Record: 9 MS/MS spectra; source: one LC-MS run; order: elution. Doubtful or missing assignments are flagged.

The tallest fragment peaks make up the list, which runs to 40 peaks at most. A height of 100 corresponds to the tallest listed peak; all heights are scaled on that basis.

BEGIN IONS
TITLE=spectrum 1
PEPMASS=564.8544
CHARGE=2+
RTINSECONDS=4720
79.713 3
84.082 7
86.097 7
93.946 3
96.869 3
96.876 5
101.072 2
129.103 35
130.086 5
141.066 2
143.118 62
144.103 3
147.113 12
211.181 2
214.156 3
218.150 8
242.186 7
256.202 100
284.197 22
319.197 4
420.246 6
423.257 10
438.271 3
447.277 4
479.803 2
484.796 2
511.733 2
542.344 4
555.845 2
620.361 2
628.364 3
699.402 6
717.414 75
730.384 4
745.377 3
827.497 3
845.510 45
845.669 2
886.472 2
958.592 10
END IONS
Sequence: [Carbamidomethyl]-LLKPSITTAK [probable]
Bond coverage: 8 of 9
Assigned peaks:
84.08: imm. K-NH3
86.10: imm. L/I
129.10: y1-H2O
130.09: y1-NH3
143.12: a1
147.11: y1
218.15: y2
242.19: internal LK
256.20: a2
284.20: b2
319.20: y3
420.25: y4
423.26: y8^2
447.28: b8-H2O^2
479.80: y9^2
555.85: precursor-H2O^2
620.36: y6
699.40: y7-H2O
717.41: y7
827.50: y8-H2O
845.51: y8
958.59: y9

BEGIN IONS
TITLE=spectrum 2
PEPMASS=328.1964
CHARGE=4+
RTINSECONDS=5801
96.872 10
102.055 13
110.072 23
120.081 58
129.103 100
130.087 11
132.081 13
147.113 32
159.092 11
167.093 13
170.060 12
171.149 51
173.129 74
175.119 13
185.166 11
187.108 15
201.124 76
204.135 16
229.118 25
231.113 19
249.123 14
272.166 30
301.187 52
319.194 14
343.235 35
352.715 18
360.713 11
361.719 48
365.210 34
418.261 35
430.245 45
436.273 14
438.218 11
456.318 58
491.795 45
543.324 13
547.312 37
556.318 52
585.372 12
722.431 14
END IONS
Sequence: VVEFLHVK[Carbamidomethyl]PGK [favoured]; alternatively VVEFLH[Carbamidomethyl]VKPGK [outside chance]
The doubt is over which residue is modified.
Assigned peaks (best match):
102.06: imm. E
110.07: imm. H
120.08: imm. F
129.10: y1-H2O
130.09: y1-NH3
147.11: y1
171.15: a2
187.11: y2-NH3
201.12: internal VE-CO
204.14: y2
229.12: internal VE
301.19: y3
361.72: y6^2
418.26: y7^2
491.80: y8^2
547.31: y9-H2O^2
556.32: y9^2
585.37: y5
722.43: y6

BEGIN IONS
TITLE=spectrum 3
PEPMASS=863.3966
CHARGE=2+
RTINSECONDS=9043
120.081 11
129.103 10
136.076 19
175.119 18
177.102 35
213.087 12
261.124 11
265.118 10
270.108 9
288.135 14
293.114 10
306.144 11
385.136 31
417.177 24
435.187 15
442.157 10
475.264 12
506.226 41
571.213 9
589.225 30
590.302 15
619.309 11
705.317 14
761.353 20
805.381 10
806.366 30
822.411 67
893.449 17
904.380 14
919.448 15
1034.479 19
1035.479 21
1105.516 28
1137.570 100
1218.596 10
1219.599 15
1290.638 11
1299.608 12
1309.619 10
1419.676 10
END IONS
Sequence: FGPDGDPFAPQTSYAR [probable]
Bond coverage: 6 of 15
Assigned peaks:
120.08: imm. F
136.08: imm. Y
175.12: y1
177.10: a2
213.09: internal PD
270.11: internal GPD
385.14: internal PDGD
417.18: b4
571.21: b6-H2O
589.23: b6
761.35: y14^2
805.38: y7-NH3
822.41: y7
893.45: y8
904.38: b9
1137.57: y10
1309.62: y12

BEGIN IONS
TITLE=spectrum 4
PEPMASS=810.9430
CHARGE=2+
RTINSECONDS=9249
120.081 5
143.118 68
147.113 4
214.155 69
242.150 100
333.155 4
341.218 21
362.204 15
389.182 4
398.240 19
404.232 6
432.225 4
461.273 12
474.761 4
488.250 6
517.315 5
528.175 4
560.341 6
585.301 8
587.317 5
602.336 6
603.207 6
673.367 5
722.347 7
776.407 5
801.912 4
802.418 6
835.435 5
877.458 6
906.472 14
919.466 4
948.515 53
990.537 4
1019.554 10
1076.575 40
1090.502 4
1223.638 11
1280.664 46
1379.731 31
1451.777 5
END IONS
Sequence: [Carbamidomethyl]-LAVGFGAPQYVVSQK [favoured]
Assigned peaks:
120.08: imm. F
143.12: a1
147.11: y1
214.16: a2
242.15: b2
333.16: internal GFGA
341.22: b3
362.20: y3
389.18: internal PQY
398.24: b4
461.27: y4
474.76: y8^2
488.25: internal PQYV
560.34: y5
587.32: internal PQYVV
602.34: b6
673.37: b7
948.52: y8
1019.55: y9
1076.58: y10
1223.64: y11
1280.66: y12
1379.73: y13

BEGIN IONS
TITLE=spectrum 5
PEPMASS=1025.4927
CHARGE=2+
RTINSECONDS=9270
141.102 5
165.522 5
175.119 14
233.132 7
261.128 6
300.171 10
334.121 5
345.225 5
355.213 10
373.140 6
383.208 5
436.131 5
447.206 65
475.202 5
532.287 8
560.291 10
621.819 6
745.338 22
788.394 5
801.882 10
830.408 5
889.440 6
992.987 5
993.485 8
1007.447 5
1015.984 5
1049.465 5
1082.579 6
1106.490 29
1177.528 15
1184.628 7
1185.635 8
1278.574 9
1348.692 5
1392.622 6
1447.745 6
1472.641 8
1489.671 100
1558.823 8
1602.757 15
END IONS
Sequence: IWM[Oxidation]LPNTAGC[Carbamidomethyl]TNAEEAVR with an M+1 precursor [probable]
Bond coverage: 12 of 17
Assigned peaks:
175.12: y1
233.13: internal M[Oxidation]L-CO
261.13: internal M[Oxidation]L
300.17: b2
334.12: internal WM[Oxidation]
345.23: y3
383.21: b3-CH4SO
447.21: b3
560.29: b4
745.34: y14^2
788.39: y7
801.88: y15^2
889.44: y8
992.99: precursor-CH4SO^2
993.49: precursor-CH4SO^2 iso1
1015.98: precursor-H2O^2
1049.47: y9
1106.49: y10
1177.53: y11
1278.57: y12
1392.62: y13
1472.64: y14-NH3
1489.67: y14
1602.76: y15

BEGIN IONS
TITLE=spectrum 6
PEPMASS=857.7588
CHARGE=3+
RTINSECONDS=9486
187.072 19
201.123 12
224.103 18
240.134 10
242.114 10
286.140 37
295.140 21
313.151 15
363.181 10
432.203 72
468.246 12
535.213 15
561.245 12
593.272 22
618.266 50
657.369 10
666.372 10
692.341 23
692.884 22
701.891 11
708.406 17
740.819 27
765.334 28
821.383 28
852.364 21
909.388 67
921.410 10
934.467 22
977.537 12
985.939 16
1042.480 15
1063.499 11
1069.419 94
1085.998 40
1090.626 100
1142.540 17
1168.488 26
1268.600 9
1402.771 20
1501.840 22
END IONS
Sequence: STGVLLHPTALPGSAVC[Carbamidomethyl]GSFGEPC[Carbamidomethyl]R with an M+1 precursor [secure]
Bond coverage: 12 of 24
Assigned peaks:
187.07: internal GE
224.10: internal PGS-H2O
242.11: internal PGS
313.15: internal PGSA
432.20: y3
535.21: y9^2
561.25: y4
618.27: y5
657.37: b14-H2O^2
666.37: b14^2
692.88: b15-H2O^2
701.89: b15^2
708.41: b7
740.82: y14^2
765.33: y6
852.36: y7
909.39: y8
977.54: b10
1069.42: y9
1090.63: b11
1168.49: y10
1402.77: b15
1501.84: b16

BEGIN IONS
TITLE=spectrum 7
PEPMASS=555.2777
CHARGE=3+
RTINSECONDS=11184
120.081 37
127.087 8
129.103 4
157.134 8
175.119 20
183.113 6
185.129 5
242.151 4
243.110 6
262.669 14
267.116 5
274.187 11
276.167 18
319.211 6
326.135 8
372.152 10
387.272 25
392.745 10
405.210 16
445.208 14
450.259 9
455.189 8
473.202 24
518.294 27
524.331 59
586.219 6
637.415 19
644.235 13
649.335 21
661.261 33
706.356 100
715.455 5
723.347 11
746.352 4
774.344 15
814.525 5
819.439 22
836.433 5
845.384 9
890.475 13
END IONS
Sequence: [Carbamidomethyl]-ANETMGIALGMIETR [favoured]
Assigned peaks:
157.13: internal IA-CO
175.12: y1
185.13: internal IA
242.15: internal GIA
243.11: b2
276.17: y2
372.15: b3
405.21: y3
455.19: b4-H2O
473.20: b4
518.29: y4
644.24: b6-NH3
649.34: y5
661.26: b6
706.36: y6
746.35: a7
774.34: b7
819.44: y7
845.38: b8
890.48: y8

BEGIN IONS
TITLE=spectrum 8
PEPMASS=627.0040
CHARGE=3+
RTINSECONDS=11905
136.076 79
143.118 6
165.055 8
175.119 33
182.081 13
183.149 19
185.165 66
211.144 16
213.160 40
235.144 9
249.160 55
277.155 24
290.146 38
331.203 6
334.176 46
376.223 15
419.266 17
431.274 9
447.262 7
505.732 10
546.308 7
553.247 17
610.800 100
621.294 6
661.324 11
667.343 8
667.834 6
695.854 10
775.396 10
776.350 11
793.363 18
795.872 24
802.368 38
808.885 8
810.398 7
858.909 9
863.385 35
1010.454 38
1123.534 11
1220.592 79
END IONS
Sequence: IVYLGLPLFSDDDAK[Carbamidomethyl]R [favoured]
Assigned peaks:
136.08: imm. Y
175.12: y1
183.15: internal LP-CO
185.17: a2
211.14: internal LP
213.16: b2
249.16: internal YL-CO
277.16: internal YL
334.18: internal YLG
376.22: b3
431.27: y3
447.26: internal YLGL
505.73: y8^2
610.80: y10^2
661.32: y5
667.34: y11^2
695.85: y12^2
776.35: y6
863.39: y7
1010.45: y8
1123.53: y9
1220.59: y10

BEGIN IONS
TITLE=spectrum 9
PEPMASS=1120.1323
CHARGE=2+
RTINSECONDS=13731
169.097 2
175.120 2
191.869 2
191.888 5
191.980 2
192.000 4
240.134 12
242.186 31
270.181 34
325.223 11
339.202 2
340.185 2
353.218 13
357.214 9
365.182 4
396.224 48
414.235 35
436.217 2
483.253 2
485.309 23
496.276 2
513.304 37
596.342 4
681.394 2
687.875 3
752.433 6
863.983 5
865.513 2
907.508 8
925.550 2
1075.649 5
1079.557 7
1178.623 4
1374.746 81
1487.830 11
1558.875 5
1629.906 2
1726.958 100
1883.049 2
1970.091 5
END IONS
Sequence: [Carbamidomethyl]-IVSGVPAAIPVVGDFMVELLR [favoured]
Assigned peaks:
169.10: internal PA
175.12: y1
240.13: internal PAA
242.19: a2
270.18: b2
339.20: b3-H2O
353.22: internal PAAI
357.21: b3
396.22: b4-H2O
414.24: b4
485.31: a5
513.30: b5
681.39: b7
687.88: y12^2
752.43: b8
863.98: y16^2
865.51: b9
907.51: y7
1079.56: y9
1178.62: y10
1374.75: y12
1487.83: y13
1558.88: y14
1629.91: y15
1726.96: y16
1883.05: y18
1970.09: y19

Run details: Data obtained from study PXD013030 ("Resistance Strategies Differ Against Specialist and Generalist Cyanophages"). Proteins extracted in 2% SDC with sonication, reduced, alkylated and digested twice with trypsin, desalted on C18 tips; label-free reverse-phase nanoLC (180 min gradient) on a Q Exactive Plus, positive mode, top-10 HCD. Sample details: organism: Synechococcus; treatment: cyanophage infection. The proteins were cleaved with trypsin. The experiment used HCD for fragmentation.